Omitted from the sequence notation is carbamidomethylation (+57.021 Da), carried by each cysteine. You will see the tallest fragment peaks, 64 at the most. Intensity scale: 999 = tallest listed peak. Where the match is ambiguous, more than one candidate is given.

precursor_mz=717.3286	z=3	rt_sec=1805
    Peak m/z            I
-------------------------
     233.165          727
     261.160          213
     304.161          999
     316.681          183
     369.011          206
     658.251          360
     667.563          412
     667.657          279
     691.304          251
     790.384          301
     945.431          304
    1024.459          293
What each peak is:
- 304.161: y2+
- 691.304: y6+
- 790.384: y7+
- 1024.459: y9+
- 261.160: b2+
- 233.165: a2+
Proposed peptides:
1. LFYEDGSGEKSFVASNDER	0.90
Mods: none; Precursor error: +1.8 ppm; Intensity explained: 61%; Bond coverage: 5 of 18; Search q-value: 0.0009; Source protein: Plexin-B2 (Plxnb2, B2RXS4); Species: Mus musculus; Measured neutral mass: 2148.964 Da; Order taken from the database: L1-F2, Y3-K10, S11-F12, A14-D17, E18-R19

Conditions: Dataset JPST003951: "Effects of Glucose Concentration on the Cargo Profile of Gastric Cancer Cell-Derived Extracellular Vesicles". The sample originates from Mus musculus. The sample: strain: GAN-KP gastric cancer cells; material: extracellular vesicles from conditioned medium. Digest: trypsin. Instrument of acquisition: Q Exactive.